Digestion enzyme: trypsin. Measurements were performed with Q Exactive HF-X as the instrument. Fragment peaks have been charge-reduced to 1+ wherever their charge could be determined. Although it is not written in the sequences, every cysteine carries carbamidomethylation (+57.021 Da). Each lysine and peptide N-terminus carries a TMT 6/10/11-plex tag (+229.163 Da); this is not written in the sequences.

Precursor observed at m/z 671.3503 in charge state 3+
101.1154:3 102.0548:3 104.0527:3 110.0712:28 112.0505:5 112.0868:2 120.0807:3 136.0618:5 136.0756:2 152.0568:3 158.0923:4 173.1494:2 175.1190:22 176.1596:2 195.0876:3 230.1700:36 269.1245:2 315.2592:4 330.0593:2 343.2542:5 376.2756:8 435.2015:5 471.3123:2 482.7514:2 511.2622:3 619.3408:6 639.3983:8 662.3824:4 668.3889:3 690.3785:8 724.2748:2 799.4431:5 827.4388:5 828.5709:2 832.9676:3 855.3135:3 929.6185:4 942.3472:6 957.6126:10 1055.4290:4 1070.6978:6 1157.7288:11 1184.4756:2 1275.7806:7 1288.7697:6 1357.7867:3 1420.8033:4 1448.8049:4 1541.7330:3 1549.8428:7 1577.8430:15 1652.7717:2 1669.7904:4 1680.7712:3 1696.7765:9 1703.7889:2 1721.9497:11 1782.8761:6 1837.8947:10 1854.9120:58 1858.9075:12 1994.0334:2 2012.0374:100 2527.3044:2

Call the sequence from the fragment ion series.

With a charge of 3+, the precursor at m/z 671.3503 amounts to 2011.029 Da as a neutral molecule.

y-ion series, C-terminus onward, starting at 19.018 (water plus a proton):
y1 175.1190: +156.1012 = R
y3 435.2015: +260.0825 = a mass that would fit E + M
y5 724.2748: +289.0733 = a mass that would fit C(+57.02) + E
y6 855.3135: +131.0387 = M
y7 942.3472: +87.0337 = S
y8 1055.4290: +113.0818 = L/I
y9 1184.4756: +129.0466 = E
y10 1541.7330: +357.2574 = K(+229.16)
y11 1669.7904: +128.0574 = Q
Whole peptide (MH+) minus the last y ion: 342.25 = L/I with the terminal +229.16

The b-ion series, read from the N-terminus, with a start of 1.007 (one proton):
b1 343.2542: +342.2469 = L/I with the terminal +229.16
b2 471.3123: +128.0581 = Q
b3 828.5709: +357.2586 = K(+229.16)
b4 957.6126: +129.0417 = E
b5 1070.6978: +113.0852 = L/I
b6 1157.7288: +87.0310 = S
b7 1288.7697: +131.0409 = M
b8 1448.8049: +160.0352 = C(+57.02)
b9 1577.8430: +129.0381 = E
From the end of the b ladder to the whole peptide (MH+, less water): 416.18 = a gap that this step does not resolve

That gives LQKELSMCE[gap 260.0825]R; these steps do not settle the rest. Mass does not tell L from I, so L stands for either.

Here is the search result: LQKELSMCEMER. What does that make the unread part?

ME accounts for the 260.0825 gap (calc. 260.083).
Total: 2011.031 Da calculated, 2011.029 Da from the precursor.

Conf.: 99%
Peak labels: 102.0548 imm(E); 104.0527 imm(M); 112.0868 imm(R-17); 158.0923 y1-17; 175.1190 y1; 230.1700 tag ion; 315.2592 a1; 343.2542 b1; 435.2015 y3; 471.3123 b2; 724.2748 y5; 828.5709 b3; 855.3135 y6; 929.6185 a4; 942.3472 y7; 957.6126 b4; 1055.4290 y8; 1070.6978 b5; 1157.7288 b6; 1184.4756 y9; 1288.7697 b7; 1420.8033 a8; 1448.8049 b8; 1541.7330 y10; 1549.8428 a9; 1577.8430 b9; 1652.7717 y11-17; 1669.7904 y11; 2012.0374 precursor